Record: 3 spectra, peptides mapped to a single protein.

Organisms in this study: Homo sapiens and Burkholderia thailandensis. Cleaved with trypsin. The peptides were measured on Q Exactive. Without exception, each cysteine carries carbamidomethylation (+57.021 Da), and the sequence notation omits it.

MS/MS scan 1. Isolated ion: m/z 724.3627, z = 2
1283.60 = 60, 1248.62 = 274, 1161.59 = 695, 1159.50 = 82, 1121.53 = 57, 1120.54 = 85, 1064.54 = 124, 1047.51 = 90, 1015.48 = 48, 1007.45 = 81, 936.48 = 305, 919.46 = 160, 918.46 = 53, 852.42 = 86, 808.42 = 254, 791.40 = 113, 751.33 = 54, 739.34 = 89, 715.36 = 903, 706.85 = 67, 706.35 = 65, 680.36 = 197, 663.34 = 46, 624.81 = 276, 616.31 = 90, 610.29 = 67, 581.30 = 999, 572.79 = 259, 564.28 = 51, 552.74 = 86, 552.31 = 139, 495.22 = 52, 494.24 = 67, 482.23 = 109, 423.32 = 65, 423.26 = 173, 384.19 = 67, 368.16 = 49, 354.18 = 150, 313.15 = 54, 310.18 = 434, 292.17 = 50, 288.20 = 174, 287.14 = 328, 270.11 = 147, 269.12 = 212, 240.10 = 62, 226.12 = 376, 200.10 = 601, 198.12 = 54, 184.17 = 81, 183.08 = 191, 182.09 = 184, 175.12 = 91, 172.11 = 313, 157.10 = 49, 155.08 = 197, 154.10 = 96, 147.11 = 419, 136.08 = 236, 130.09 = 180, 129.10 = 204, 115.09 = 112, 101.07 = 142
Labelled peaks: 147.11 = y1, 310.18 = y2, 423.26 = y3, 552.31 = y4, 680.36 = y5, 808.42 = y6, 936.48 = y7, 1064.54 = y8, 1161.59 = y9, 581.30 = y9++, 1248.62 = y10, 624.81 = y10++, 200.10 = b2, 287.14 = b3, 384.19 = b4, 129.10 = y1-H2O, 130.09 = y1-NH3, 292.17 = y2-H2O, 663.34 = y5-NH3, 791.40 = y6-NH3, 918.46 = y7-H2O, 919.46 = y7-NH3, 1047.51 = y8-NH3, 572.79 = y9-NH3++, 616.31 = y10-NH3++, 182.09 = b2-H2O, 183.08 = b2-NH3, 269.12 = b3-H2O, 270.11 = b3-NH3, 494.24 = b5-H2O, 495.22 = b5-NH3, 751.33 = b7-NH3, 1007.45 = b9-H2O, 1120.54 = b10-H2O, 1121.53 = b10-NH3, 1283.60 = b11-H2O, 101.07 = a1, 172.11 = a2, 715.36 = prec-H2O++, 198.12 = int(PQ-CO), 226.12 = int(PQ), 313.15 = int(SPQ), 354.18 = int(PQQ), 136.08 = immonium Y
Candidate sequences:
  QASPQQQQELYK, 0.99

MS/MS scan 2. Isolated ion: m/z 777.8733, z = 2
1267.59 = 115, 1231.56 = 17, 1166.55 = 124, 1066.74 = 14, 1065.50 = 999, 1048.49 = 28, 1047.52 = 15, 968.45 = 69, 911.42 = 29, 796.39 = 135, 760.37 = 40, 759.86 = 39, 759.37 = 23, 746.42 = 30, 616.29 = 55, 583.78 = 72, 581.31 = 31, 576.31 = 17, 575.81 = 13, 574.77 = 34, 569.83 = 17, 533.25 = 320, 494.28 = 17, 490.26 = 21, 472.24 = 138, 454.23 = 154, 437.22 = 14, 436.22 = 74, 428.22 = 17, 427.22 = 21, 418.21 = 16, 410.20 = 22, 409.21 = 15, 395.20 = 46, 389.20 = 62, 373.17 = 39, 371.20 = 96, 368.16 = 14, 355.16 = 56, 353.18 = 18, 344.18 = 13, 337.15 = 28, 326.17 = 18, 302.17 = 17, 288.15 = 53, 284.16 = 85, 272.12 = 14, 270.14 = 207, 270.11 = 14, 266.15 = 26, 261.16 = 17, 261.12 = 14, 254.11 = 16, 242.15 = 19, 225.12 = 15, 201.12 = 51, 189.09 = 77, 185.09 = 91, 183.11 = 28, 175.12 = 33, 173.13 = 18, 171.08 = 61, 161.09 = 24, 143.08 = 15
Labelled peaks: 175.12 = y1, 395.20 = y3, 494.28 = y4, 581.31 = y5, 796.39 = y7, 911.42 = y8, 968.45 = y9, 1065.50 = y10, 533.25 = y10++, 1166.55 = y11, 583.78 = y11++, 1267.59 = y12, 189.09 = b2, 288.15 = b3, 389.20 = b4, 490.26 = b5, 1048.49 = y10-NH3, 574.77 = y11-H2O++, 171.08 = b2-H2O, 270.14 = b3-H2O, 371.20 = b4-H2O, 472.24 = b5-H2O, 161.09 = a2, 173.13 = int(TV-CO), 183.11 = int(TV-H2O), 201.12 = int(TV), 284.16 = int(TVT-H2O), 302.17 = int(TVT)
Candidate sequences:
  STVTTPGDSQSVGYR, 0.99

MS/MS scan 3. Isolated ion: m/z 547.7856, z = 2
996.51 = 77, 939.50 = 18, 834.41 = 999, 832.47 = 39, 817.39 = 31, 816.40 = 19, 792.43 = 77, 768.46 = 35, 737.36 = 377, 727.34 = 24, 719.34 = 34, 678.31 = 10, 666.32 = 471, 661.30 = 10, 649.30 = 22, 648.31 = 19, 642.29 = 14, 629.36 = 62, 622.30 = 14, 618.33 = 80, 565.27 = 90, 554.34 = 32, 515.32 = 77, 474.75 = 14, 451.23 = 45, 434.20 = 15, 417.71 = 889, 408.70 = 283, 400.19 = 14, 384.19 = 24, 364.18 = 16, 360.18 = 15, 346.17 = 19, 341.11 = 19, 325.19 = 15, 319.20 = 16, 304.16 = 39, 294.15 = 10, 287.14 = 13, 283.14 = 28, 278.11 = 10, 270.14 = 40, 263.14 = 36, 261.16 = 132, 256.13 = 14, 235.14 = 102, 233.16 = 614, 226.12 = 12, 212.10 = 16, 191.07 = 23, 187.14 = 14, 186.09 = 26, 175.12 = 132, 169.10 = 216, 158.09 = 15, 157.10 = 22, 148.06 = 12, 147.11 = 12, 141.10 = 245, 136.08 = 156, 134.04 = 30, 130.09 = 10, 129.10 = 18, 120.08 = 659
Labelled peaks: 175.12 = y1, 304.16 = y2, 451.23 = y3, 565.27 = y4, 283.14 = y4++, 666.32 = y5, 737.36 = y6, 834.41 = y7, 417.71 = y7++, 261.16 = b2, 158.09 = y1-NH3, 287.14 = y2-NH3, 434.20 = y3-NH3, 648.31 = y5-H2O, 360.18 = y6-H2O++, 816.40 = y7-H2O, 817.39 = y7-NH3, 408.70 = y7-H2O++, 233.16 = a2, 141.10 = int(PA-CO), 169.10 = int(PA), 270.14 = int(PAT), 384.19 = int(PATN), 120.08 = immonium F
Candidate sequences:
  FLPATNFER, 0.99

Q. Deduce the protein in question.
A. Toluene tolerance, Ttg2 family protein (C7S16_5588, A0AAW9CRC5, Burkholderia thailandensis).

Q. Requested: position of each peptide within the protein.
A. FLPATNFER (61-69), QASPQQQQELYK (81-92), STVTTPGDSQSVGYR (132-146).

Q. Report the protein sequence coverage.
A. 36 of 198 residues, which is 18%.